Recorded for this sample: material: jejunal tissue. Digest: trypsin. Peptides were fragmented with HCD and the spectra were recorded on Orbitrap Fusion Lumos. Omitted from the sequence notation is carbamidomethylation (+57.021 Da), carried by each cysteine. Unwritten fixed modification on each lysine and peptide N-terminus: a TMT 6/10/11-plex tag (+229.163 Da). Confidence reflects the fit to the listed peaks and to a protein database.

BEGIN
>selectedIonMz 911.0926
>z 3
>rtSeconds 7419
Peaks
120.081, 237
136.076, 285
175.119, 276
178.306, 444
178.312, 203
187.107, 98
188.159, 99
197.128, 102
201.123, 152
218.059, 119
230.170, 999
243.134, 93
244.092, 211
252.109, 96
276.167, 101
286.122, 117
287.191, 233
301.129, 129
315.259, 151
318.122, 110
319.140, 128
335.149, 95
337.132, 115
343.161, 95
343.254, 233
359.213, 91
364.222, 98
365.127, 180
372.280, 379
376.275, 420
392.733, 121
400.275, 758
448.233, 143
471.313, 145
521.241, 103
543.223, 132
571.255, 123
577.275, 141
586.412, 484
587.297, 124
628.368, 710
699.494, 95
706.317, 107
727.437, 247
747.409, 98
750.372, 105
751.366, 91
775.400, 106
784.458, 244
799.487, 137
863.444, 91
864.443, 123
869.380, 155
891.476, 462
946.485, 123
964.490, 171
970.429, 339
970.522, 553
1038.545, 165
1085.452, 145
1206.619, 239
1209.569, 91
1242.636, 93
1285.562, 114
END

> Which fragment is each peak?
* 175.119 = y1
* 335.149 = y2
* 448.233 = y3
* 577.275 = y4
* 706.317 = y5
* 869.380 = y6
* 970.429 = y7
* 1085.452 = y8
* 287.191 = b1
* 400.275 = b2
* 628.368 = b4
* 727.437 = b5
* 784.458 = b6
* 970.522 = b8
* 318.122 = y2-NH3
* 372.280 = a2
* 218.059 = CG internal
* 243.134 = EL internal
* 244.092 = QD internal
* 343.161 = VGAD internal
* 365.127 = CGF internal
* 571.255 = PMVGAD internal
* 120.081 = immonium F
* 136.076 = immonium Y
* 230.170 = intact tag

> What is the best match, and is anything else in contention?
#1 GIPMVGADICGFAQDTYEELCR (99%)